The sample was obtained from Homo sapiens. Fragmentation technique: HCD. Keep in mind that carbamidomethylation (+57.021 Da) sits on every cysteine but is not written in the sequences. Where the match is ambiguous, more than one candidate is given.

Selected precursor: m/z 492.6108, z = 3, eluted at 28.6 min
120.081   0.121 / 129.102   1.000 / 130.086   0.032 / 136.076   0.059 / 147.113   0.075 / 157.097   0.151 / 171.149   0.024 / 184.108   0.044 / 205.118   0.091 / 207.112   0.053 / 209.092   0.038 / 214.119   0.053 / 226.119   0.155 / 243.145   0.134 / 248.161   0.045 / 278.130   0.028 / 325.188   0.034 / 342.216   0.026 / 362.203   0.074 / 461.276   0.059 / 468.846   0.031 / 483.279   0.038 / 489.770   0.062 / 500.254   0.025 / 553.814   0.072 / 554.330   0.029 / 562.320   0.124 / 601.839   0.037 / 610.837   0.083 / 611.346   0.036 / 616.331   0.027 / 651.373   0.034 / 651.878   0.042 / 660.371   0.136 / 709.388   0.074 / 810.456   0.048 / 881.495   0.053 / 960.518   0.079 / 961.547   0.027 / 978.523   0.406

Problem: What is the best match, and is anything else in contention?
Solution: GVVNKPATFTVNTK
Match confidence: 99%

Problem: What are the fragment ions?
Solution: imm F 120.08, a2 129.10, y1-NH3 130.09, y1 147.11, b2 157.10, internal VN 214.12, internal NK 243.15, y2 248.16, b7-NH3²⁺ 325.19, internal VNK 342.22, y3 362.20, y4 461.28, y9²⁺ 489.77, y10²⁺ 553.81, y5 562.32, y11²⁺ 610.84, y12²⁺ 660.37, y6 709.39, y9-H2O 960.52, y9 978.52

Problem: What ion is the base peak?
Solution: The signal at m/z 129.102 corresponds to a2, namely the first 2 residues (GV), charge 1+, minus CO.

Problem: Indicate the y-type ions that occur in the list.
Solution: y1, y2, y3, y4, y5, y6, y9, y10, y11 and y12.